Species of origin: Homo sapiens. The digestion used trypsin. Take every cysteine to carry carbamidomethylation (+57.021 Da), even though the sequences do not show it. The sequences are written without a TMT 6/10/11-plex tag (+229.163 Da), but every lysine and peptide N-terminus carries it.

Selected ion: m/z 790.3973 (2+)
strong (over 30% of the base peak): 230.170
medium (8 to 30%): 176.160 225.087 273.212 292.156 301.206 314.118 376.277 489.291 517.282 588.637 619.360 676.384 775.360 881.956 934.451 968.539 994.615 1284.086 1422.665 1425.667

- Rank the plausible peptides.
  ASEEEEGEGGK - 99%

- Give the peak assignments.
  376.277 [y1] | 619.360 [y4] | 676.384 [y5] | 934.451 [y7] | 301.206 [b1] | 517.282 [b3] | 775.360 [b5] | 273.212 [a1] | 489.291 [a3] | 230.170 [cleaved tag]

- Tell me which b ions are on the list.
  b1, b3 and b5.

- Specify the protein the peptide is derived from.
  Serine/threonine-protein kinase D2 (PRKD2, Q9BZL6), residues 361 to 371.

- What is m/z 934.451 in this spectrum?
  Identity of m/z 934.451: y7 - the last 7 residues (EEGEGGK), charge 1+.

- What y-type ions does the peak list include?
  y1, y4, y5 and y7.